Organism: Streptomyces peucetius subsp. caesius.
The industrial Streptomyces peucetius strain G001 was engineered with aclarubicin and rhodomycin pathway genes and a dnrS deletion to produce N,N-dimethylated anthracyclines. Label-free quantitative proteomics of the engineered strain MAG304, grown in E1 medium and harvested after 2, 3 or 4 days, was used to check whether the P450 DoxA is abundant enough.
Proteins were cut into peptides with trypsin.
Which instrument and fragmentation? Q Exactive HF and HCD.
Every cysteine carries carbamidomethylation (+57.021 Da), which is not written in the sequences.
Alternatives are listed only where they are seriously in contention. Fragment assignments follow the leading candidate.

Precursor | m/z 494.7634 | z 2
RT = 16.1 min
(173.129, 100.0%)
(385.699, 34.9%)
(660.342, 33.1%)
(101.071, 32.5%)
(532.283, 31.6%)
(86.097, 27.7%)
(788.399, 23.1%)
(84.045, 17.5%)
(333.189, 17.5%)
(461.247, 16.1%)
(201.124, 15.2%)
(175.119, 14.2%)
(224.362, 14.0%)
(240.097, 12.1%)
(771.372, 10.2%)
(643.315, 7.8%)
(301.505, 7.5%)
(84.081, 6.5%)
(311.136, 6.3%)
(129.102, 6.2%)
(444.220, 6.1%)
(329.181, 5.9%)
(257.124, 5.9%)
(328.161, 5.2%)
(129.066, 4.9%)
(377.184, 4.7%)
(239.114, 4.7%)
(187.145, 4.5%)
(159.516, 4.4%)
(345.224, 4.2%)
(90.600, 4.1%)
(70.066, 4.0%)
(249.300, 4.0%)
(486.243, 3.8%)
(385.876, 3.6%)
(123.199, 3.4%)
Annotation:
- Q-NH3 immonium, 84.05
- L/I immonium, 86.10
- Q immonium, 101.07
- a2, 173.13
- y1, 175.12
- b2, 201.12
- int(QQ), 257.12
- int(QQA), 328.16
- b3, 329.18
- y3, 333.19
- y7-H2O++, 385.70
- y4-NH3, 444.22
- y4, 461.25
- y5, 532.28
- y6-NH3, 643.32
- y6, 660.34
- y7-NH3, 771.37
- y7, 788.40
Interpretation: SLQQAQGTR
Confidence: 0.99
Next best: none
Mods: none; Calculated mass: 987.5098 Da; Residues whose order the peaks leave open: S1-L2, G7-T8